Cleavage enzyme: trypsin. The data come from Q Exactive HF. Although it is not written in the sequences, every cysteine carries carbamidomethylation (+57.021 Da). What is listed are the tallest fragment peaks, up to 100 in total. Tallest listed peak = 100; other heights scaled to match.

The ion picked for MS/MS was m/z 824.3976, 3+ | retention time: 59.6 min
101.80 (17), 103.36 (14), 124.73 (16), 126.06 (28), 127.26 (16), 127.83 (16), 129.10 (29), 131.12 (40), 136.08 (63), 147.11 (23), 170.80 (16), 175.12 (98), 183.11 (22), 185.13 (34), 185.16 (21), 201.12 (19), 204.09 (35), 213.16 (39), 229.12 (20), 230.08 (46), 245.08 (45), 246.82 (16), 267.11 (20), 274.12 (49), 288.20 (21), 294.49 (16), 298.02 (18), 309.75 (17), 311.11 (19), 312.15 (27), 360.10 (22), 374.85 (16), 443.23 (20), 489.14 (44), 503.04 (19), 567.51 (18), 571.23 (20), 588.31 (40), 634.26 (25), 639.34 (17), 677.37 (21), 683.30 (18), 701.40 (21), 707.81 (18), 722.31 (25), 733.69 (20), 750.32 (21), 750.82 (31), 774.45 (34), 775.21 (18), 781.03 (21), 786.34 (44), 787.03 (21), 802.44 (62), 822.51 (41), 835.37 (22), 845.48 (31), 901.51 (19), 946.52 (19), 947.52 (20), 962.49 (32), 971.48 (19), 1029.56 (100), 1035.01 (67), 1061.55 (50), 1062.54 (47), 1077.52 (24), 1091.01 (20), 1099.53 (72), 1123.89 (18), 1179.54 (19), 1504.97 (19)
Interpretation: LCEGACTIRDEHGAVTIGNIER (90%)
PTMs: only the fixed ones
Chemical formula: C100H167N33O36S2
Calculated mass: 2470.1693 Da
Backbone bonds with an ion: 10 of 21
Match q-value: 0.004
Observed mass: 2470.171 Da
Matched peaks: {"1029.56": "y10", "175.12": "y1", "1099.53": "y20^2", "1035.01": "y19^2", "802.44": "y7", "274.12": "b2", "588.31": "y5", "750.82": "b13^2 isotope", "835.37": "b15^2", "701.40": "y6", "750.32": "b13^2", "1091.01": "y20-17^2", "1179.54": "y21^2", "901.51": "y8"}